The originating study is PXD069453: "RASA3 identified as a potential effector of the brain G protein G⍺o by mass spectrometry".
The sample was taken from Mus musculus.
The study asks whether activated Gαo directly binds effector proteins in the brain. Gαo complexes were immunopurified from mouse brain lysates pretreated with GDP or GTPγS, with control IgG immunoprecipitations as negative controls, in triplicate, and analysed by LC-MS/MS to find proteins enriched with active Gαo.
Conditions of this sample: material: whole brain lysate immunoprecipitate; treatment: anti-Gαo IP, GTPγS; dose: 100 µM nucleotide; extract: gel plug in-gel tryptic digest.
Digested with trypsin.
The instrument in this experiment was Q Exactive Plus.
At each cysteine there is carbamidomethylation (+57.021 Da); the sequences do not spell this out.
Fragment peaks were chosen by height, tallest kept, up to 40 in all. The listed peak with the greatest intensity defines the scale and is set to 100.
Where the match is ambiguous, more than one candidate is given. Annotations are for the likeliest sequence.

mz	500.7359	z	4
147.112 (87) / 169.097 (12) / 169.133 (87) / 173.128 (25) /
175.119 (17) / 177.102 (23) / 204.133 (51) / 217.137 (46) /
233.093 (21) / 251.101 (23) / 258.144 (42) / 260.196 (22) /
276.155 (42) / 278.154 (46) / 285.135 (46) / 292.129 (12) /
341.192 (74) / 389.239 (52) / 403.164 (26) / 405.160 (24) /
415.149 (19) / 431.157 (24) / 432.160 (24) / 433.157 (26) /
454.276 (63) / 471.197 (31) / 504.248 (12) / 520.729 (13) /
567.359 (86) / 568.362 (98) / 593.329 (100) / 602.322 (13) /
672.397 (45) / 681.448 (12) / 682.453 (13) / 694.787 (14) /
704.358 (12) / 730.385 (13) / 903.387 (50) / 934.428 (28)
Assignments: 147.112 y1+ +K; 276.155 y2+ +E; 389.239 y3+ +L; 593.329 y5+ +GF; 285.135 b2+ +HF; 471.197 b4+ +AD; 258.144 y2-H2O+; 704.358 y6-H2O+
Match: HFADKVEYQCEGFLEK
Confidence in the match: probable, 90%
Alternative assignments: none close
Mods: only the fixed ones; Calculated mass: 1998.9146 Da; Share of listed intensity explained: 28%; Measured neutral mass: 1998.914 Da